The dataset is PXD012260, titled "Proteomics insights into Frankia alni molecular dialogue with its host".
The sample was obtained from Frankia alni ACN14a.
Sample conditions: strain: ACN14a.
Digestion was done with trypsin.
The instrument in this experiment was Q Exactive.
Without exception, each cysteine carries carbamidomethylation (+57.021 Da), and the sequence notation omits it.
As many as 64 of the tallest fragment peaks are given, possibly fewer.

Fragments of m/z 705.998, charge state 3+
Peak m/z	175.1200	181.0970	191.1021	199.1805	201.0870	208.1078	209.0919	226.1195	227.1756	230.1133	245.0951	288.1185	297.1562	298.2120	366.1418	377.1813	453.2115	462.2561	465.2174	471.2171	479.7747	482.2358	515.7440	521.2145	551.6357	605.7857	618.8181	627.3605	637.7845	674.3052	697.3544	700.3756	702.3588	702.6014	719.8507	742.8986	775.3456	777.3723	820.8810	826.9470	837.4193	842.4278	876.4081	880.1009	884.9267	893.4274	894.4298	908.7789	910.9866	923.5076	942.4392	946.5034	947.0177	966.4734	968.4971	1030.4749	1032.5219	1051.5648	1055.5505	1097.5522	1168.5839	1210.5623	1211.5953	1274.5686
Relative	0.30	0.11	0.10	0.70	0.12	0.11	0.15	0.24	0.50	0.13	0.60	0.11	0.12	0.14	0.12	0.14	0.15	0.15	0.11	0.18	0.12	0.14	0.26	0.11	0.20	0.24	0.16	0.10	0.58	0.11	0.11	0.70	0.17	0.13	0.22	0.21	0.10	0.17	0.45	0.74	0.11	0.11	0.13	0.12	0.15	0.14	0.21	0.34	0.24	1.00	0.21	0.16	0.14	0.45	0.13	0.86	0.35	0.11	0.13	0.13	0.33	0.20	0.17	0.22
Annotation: 175.1200 = y1, 199.1805 = a2, 227.1756 = b2, 230.1133 = internal SAA, 288.1185 = internal AES, 298.2120 = b3, 453.2115 = y4-NH3, 515.7440 = y10++, 605.7857 = y12-CH4SO++, 637.7845 = y12++, 674.3052 = y6, 775.3456 = y7, 842.4278 = b9, 876.4081 = y8, 966.4734 = y10-CH4SO, 1030.4749 = y10, 1210.5623 = y12-CH4SO, 1274.5686 = y12
Proposed peptides:
#1 LLAESAAADPM[Oxidation]PGTTGM[Oxidation]GHTR, probability 90%
Mods: oxidation on M11 and oxidation on M17 | Molecular formula: C86H142N26O32S2 | Share of listed intensity explained: 34% | Bond coverage: 8 of 20 | Protein match: Glutamine--fructose-6-phosphate aminotransferase [isomerizing] (glmS, Q0RRN6) | Location: 57-77 | Observed mass: 2114.972 Da